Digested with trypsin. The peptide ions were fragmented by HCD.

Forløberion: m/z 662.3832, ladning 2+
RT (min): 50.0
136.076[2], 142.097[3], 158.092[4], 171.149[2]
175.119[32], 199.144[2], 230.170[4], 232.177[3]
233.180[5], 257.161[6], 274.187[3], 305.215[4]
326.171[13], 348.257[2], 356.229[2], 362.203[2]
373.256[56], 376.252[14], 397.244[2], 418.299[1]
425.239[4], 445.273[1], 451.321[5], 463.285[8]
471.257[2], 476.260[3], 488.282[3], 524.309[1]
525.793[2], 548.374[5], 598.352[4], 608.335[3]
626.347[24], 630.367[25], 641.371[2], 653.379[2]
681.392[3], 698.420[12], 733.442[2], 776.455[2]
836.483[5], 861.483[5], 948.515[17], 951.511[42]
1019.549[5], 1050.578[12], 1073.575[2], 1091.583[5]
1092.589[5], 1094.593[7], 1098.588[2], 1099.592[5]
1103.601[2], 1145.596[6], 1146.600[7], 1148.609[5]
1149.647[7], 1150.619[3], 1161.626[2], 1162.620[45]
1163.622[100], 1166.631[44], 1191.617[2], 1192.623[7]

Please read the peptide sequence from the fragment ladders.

For precursor m/z 662.3832 and charge 2+: neutral mass 1322.752 Da.

Reading from the C-terminal end, the y series starts at water plus a proton (19.018):
y1 175.119: +156.101 = R
y2 274.187: +99.068 = V
y3 373.256: +99.069 = V
y4 488.282: +115.026 = D
y6 698.420: +210.138 = a gap, perhaps L/I + P
y7 861.483: +163.063 = Y
y8 948.515: +87.032 = S
Taking the last y ion from MH+ leaves 375.24 = A with the terminal +304.21

Beginning at a proton (1.007), read the b ions from the N-terminus:
b1 376.252: +375.245 = A with the terminal +304.21
b2 463.285: +87.033 = S
b3 626.347: +163.062 = Y
b5 836.483: +210.136 = a gap, perhaps L/I + P
b6 951.511: +115.028 = D
b7 1050.578: +99.067 = V
b8 1149.647: +99.069 = V
From the last b ion to the whole peptide (MH+, less water): 156.10 = R

These singly charged ions give only part of the sequence: [TMTpro]-ASY{210.136}DVVR.

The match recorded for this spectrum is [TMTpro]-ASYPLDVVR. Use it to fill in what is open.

210.136 Da is PL, whose residues add up to 210.137.
Calculated mass 1322.752 Da; observed 1322.752 Da.

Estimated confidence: 0.99
Fragment matches:
373.26 → y3
951.51 → b6
175.12 → y1
626.35 → b3
948.52 → y8
376.25 → b1
326.17 → PLD internal
698.42 → y6
1050.58 → b7
463.29 → b2
1149.65 → b8
257.16 → y2-NH3
861.48 → y7
836.48 → b5
305.22 → cleaved tag
598.35 → a3
425.24 → PLDV internal
158.09 → y1-NH3
488.28 → y4
274.19 → y2
608.34 → b3-H2O
681.39 → y6-NH3
653.38 → parent-H2O++
136.08 → imm. Y
356.23 → y3-NH3
348.26 → a1
471.26 → y4-NH3
171.15 → VV-CO internal
199.14 → VV internal
445.27 → b2-H2O
524.31 → PLDVV internal